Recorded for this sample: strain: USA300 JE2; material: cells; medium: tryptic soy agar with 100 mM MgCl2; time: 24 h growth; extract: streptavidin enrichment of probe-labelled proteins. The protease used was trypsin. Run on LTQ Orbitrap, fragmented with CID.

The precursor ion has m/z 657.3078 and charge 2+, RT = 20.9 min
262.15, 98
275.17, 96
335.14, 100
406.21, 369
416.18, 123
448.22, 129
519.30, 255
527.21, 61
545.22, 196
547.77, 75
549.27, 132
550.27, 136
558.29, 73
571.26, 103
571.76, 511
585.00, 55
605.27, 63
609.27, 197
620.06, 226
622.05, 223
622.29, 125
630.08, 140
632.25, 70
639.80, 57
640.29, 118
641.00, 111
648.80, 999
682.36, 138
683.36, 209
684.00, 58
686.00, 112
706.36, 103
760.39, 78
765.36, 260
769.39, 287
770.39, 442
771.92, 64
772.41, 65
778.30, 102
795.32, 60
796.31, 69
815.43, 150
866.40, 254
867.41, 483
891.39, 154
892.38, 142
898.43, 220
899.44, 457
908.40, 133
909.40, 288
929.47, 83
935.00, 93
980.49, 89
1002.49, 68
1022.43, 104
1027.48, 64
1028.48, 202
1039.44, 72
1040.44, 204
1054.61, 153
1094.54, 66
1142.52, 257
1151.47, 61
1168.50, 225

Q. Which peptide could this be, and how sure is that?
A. ATNEESYLMQK (prob. 99%)

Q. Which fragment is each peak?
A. y2 at 275.17 | y3 at 406.21 | b4 at 416.18 | y4 at 519.30 | b5-H2O at 527.21 | b5 at 545.22 | y9++ at 571.26 | b6 at 632.25 | y5 at 682.36 | y6 at 769.39 | b7 at 795.32 | y7 at 898.43 | b8 at 908.40 | y8 at 1027.48 | b9 at 1039.44

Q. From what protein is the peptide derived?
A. Putative formate dehydrogenase SAV2309 (SAV2309, Q931G2), residues 362 to 372.

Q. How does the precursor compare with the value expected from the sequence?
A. The calculated m/z is 657.3057, so the error is +3.1 ppm.

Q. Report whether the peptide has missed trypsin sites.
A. It has none.